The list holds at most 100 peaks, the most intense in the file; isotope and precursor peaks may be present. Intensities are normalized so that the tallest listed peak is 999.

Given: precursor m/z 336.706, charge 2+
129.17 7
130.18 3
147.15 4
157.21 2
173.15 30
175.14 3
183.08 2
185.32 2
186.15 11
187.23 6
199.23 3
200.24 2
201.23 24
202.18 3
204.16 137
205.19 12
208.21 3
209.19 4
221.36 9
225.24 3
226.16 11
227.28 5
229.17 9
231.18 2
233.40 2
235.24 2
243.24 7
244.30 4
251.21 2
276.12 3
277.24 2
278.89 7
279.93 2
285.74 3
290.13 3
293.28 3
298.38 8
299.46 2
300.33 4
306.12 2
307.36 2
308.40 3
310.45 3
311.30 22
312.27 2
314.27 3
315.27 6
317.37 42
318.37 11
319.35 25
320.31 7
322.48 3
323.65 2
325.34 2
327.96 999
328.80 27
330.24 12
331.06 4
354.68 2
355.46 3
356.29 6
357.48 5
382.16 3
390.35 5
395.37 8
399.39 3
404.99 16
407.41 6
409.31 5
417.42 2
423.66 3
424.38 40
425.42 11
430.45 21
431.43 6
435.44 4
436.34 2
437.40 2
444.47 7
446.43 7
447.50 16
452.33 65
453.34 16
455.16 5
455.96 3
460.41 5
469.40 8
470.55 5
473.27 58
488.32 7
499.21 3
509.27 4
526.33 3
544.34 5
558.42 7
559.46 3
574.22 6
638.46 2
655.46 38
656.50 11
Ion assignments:
ion	m/z
y2	204.16
y3	317.37
p-H2O^2+	327.96
y4	430.45
y4 isotope	431.43
b6-NH3	452.33
b6-NH3 isotope	453.34
First choice: AGGGLIGK
Chance of being right: 0.98
Formula: C29H53N9O9
Calculated mass: 671.3966 Da
Matched intensity: 65%
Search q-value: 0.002
Neutral mass: 671.397 Da

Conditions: Enzyme used for proteolysis: trypsin. The fragment scans are low resolution (about ±0.5 m/z).